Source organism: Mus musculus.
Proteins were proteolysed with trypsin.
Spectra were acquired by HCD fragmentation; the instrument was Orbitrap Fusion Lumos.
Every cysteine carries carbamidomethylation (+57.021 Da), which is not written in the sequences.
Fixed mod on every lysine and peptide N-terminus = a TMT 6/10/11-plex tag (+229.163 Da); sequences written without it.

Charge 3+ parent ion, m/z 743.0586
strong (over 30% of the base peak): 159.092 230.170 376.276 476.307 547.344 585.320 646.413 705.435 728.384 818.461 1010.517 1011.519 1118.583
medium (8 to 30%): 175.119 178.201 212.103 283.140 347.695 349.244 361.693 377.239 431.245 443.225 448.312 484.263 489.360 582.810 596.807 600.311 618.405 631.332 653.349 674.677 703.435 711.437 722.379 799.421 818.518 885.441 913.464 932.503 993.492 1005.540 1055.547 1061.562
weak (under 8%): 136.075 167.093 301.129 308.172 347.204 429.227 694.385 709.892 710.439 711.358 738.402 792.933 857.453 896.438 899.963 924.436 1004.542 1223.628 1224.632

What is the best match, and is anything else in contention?
FVAVGDWGGVPNAPFHTAR
Probability: 99%

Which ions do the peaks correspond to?
mz,ion
175.119,y1
347.204,y3
484.263,y4
631.332,y5
728.384,y6
799.421,y7
913.464,y8
1010.517,y9
1223.628,y12
377.239,b1
476.307,b2
547.344,b3
646.413,b4
703.435,b5
818.461,b6
1004.542,b7
1061.562,b8
1118.583,b9
711.358,y6-NH3
896.438,y8-NH3
993.492,y9-NH3
349.244,a1
448.312,a2
212.103,int. PN
283.140,int. PNA
301.129,int. WGG
159.092,Imm-W
230.170,tag ion
1005.540,b7 isotope
1011.519,y9 isotope
1224.632,y12 isotope